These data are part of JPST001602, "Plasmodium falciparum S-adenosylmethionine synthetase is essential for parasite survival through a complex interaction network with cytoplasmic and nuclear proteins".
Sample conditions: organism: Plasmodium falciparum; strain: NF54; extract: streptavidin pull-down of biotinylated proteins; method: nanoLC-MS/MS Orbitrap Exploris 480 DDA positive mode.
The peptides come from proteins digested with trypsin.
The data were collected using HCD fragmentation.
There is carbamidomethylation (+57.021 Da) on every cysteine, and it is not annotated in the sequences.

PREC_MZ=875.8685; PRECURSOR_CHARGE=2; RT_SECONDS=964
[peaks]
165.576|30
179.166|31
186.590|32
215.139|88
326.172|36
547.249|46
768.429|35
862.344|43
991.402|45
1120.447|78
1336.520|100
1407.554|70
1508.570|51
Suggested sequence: EITASEEEEGEGEGER
Posterior probability: 90%
Theoretical neutral mass: 1749.7177 Da
Share of listed intensity explained: 68%
Cleavages seen: 5 of 15
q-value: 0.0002
Order not fixed by the main ion series: E1-T3, S5-E6, E8-E11, G12-R16
Fragment ions:
1336.520	y12
215.139	a2
1120.447	y10
1407.554	y13
547.249	y5
991.402	y9
326.172	b3-H2O